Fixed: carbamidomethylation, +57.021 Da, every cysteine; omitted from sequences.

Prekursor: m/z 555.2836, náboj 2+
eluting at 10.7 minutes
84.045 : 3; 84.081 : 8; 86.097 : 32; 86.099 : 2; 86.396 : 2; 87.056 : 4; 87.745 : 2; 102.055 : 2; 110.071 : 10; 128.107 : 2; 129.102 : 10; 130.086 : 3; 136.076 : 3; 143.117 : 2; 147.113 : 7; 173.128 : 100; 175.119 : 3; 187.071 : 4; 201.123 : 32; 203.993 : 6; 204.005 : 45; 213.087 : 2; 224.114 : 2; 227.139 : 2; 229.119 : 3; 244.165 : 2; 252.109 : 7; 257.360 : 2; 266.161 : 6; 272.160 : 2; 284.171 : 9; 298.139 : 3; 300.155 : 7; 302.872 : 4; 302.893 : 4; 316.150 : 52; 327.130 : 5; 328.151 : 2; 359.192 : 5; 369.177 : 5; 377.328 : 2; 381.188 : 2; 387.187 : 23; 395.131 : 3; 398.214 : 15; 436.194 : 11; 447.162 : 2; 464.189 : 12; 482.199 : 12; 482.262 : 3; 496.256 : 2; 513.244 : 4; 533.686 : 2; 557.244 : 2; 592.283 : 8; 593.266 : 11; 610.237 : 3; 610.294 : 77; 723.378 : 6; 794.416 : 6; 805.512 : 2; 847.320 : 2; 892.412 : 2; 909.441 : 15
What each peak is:
| m/z | ion |
|---|---|
| 147.11 | y1 +K |
| 284.17 | y2 +H |
| 398.21 | y3 +N |
| 513.24 | y4 +D |
| 610.29 | y5 +P |
| 723.38 | y6 +I |
| 794.42 | y7 +A |
| 909.44 | y8 +D |
| 201.12 | b2 +SL |
| 316.15 | b3 +D |
| 387.19 | b4 +A |
| 129.10 | y1-H2O |
| 130.09 | y1-NH3 |
| 266.16 | y2-H2O |
| 381.19 | y3-NH3 |
| 592.28 | y5-H2O |
| 593.27 | y5-NH3 |
| 892.41 | y8-NH3 |
| 298.14 | b3-H2O |
| 369.18 | b4-H2O |
| 482.26 | b5-H2O |
| 173.13 | a2 |
| 359.19 | a4 |
| 187.07 | internal-DA |
| 213.09 | internal-PD |
| 224.11 | internal-NH-CO |
| 229.12 | internal-LD |
| 252.11 | internal-NH |
| 300.16 | internal-LDA |
| 327.13 | internal-PDN |
| 464.19 | internal-PDNH |
| 84.08 | imm K-NH3 |
| 86.10 | imm L/I |
| 87.06 | imm N |
| 110.07 | imm H |
Likeliest peptide: SLDAIPDNHK - very strong, 99%
Modifications: none; Elemental formula: C47H76N14O17; Monoisotopic mass: 1108.5513 Da; Precursor mass error: +1.2 ppm; Intensity explained: 79%; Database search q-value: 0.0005; Protein's organism: Mus musculus; Measured neutral mass: 1108.553 Da

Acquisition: The sample was obtained from Mus musculus. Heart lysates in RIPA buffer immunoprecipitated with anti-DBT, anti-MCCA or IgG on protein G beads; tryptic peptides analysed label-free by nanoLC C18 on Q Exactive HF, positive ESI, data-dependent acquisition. Sample details: treatment: IgG control pull-down. Proteins were subjected to digestion with trypsin. Fragmentation method: HCD.